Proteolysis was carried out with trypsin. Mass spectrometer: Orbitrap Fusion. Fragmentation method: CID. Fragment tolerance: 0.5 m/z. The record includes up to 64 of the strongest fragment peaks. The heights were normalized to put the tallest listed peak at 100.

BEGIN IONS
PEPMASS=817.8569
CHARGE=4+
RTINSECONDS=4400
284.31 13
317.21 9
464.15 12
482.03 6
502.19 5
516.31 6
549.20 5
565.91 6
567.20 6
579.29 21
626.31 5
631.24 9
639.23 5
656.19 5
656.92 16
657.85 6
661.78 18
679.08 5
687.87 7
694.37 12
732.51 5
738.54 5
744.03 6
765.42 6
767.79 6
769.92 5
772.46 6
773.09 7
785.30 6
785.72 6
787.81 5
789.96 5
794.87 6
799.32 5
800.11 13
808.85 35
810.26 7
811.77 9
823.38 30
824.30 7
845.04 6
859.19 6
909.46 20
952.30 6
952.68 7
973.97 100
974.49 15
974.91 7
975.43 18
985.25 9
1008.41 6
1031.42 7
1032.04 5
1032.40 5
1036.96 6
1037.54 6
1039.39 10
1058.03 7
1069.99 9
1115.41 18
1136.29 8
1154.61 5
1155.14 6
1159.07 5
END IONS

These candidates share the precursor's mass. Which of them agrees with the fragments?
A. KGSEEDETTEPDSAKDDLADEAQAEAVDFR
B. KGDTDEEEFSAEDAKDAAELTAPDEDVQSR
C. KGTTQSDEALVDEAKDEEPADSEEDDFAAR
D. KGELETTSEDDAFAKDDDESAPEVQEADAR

It's C: KGTTQSDEALVDEAKDEEPADSEEDDFAAR.

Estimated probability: 0.99
Peak labels: b18^2+ 973.97; y7 823.38; y5 579.29; b17^2+ 909.46; y12^2+ 661.78; b21^2+ 1115.41; y4 464.15; y6 694.37; y9 1039.39; y19^2+ 1069.99; y3 317.21; y7 iso1 824.30; b10 1031.42; b13^2+ 687.87; b20^2+ 1058.03; y8 952.30; b5 516.31; b22^2+ 1159.07